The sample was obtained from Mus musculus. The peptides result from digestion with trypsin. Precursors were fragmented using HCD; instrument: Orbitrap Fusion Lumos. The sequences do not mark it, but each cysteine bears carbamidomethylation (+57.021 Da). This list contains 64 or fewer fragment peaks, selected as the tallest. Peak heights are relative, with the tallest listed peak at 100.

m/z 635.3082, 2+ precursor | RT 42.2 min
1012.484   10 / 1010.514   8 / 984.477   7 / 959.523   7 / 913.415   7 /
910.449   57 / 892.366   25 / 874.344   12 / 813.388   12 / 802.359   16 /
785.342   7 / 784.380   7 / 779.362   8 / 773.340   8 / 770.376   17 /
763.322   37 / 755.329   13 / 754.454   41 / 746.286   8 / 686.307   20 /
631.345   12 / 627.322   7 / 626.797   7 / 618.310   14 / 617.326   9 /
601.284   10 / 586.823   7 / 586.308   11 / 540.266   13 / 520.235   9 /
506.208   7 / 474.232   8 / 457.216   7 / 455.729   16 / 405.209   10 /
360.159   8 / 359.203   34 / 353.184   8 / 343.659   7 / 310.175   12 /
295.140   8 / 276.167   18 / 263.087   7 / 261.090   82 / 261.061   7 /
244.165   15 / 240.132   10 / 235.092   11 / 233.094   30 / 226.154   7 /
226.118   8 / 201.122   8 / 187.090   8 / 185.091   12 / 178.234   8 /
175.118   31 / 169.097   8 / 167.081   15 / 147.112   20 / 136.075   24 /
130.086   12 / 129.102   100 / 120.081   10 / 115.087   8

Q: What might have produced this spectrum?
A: MEVPSSVTEYK
Estimated confidence: firm, 99%

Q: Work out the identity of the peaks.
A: 147.112 = y1 +K; 310.175 = y2 +Y; 540.266 = y4 +TE; 813.388 = y7 +SSV; 910.449 = y8 +P; 455.729 = y8²⁺; 261.090 = b2 +ME; 360.159 = b3 +V; 457.216 = b4 +P; 129.102 = y1-H2O; 130.086 = y1-NH3; 233.094 = a2; 626.797 = p-NH3²⁺; 601.284 = internal-PSSVTE; 136.075 = imm. Y

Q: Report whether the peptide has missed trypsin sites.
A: No, none.

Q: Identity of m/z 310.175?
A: That's y2 at m/z 310.175, in other words the last 2 residues (YK), charge 1+.

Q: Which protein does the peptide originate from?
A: Mannose-6-phosphate isomerase (Mpi, Q924M7), residues 350 to 360.